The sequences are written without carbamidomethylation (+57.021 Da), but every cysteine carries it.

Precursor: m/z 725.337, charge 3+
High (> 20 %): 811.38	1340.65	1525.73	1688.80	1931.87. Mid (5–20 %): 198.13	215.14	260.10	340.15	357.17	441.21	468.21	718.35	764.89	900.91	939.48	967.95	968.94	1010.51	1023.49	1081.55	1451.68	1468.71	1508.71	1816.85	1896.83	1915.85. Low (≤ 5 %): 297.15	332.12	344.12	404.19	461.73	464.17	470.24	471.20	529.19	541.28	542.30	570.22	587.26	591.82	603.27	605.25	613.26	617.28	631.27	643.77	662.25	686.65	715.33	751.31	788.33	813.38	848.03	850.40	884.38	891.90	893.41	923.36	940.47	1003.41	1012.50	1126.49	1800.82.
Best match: ELDQYGQCVAAKPESWHR
Match probability: 0.99
Chemical formula: C94H140N28O30S | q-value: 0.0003 | Organism: Mus musculus | Neutral mass: 2172.989 Da | Order not shown by the fragments: E1-L2, C8-V9, P13-R18
Peak labels: 215.14 (a2+), 260.10 (int CV), 340.15 (b3-H2O+), 461.73 (y7-NH3++), 468.21 (b4-H2O+), 470.24 (y7++), 541.28 (y9++), 631.27 (b5-H2O+), 811.38 (y6+), 939.48 (y7+), 1010.51 (y8+), 1081.55 (y9+), 1340.65 (y11+), 1451.68 (y12-NH3+), 1468.71 (y12+), 1508.71 (y13-NH3+), 1525.73 (y13+), 1688.80 (y14+), 1816.85 (y15+), 1931.87 (y16+)

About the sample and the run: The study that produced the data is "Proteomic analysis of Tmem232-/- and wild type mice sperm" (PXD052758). Organism: Mus musculus. Experimental condition: material: sperm from caudal epididymis; time: 8 weeks old; multiplexed genotypes: Tmem232 knockout and wild type. Proteolytic enzyme: trypsin. Source instrument: timsTOF Pro. Fragments with a clear isotope pattern were recalculated as singly charged ions.